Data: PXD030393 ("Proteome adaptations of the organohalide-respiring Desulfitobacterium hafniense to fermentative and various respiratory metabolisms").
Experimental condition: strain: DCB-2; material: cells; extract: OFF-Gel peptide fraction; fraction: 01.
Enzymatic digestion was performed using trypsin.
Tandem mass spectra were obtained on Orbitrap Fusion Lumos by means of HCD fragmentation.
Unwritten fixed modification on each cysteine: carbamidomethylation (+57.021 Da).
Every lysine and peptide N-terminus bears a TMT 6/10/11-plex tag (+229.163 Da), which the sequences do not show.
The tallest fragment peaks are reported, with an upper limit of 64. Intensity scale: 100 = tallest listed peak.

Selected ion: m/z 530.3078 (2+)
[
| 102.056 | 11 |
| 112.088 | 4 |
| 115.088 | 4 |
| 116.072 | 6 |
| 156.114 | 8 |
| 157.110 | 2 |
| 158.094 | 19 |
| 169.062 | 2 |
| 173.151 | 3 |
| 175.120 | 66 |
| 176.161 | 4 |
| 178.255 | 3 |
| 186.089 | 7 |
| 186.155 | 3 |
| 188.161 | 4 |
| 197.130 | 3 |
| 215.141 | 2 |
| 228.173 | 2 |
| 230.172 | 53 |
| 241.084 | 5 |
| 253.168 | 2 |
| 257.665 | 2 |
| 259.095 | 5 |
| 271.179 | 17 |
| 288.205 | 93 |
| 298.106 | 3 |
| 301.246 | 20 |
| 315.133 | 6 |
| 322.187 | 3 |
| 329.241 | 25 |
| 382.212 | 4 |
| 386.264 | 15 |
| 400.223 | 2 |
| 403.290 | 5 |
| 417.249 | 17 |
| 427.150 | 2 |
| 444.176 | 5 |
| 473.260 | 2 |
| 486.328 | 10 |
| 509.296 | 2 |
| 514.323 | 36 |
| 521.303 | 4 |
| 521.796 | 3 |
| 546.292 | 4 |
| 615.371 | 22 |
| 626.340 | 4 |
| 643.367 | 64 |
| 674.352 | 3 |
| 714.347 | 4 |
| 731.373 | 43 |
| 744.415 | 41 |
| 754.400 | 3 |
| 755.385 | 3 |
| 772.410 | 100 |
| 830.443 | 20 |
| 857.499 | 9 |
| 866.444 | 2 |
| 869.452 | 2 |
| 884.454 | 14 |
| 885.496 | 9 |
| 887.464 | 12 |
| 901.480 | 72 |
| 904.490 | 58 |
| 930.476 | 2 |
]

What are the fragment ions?
y1 at 175.120, y2 at 288.205, y3 at 417.249, y4 at 546.292, y5 at 674.352, y6 at 731.373, b1 at 329.241, b2 at 386.264, b3 at 514.323, b4 at 643.367, b5 at 772.410, b6 at 885.496, y1-H2O at 157.110, y1-NH3 at 158.094, y2-NH3 at 271.179, y3-NH3 at 400.223, y6-NH3 at 714.347, b4-NH3 at 626.340, b5-H2O at 754.400, b5-NH3 at 755.385, a1 at 301.246, a3 at 486.328, a4 at 615.371, a5 at 744.415, a6 at 857.499, precursor-H2O++ at 521.303, precursor-NH3++ at 521.796, internal-GQ at 186.089, internal-EE-H2O at 241.084, internal-EE at 259.095, internal-GQE at 315.133, internal-GQEE at 444.176, imm E at 102.056, imm R-NH3 at 112.088, cleaved tag at 230.172

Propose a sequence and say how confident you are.
VGQEELR (99%)

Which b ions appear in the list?
b1, b2, b3, b4, b5 and b6.

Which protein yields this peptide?
Uncharacterized protein (Dhaf_4507, B8FWL0), residues 28 to 34.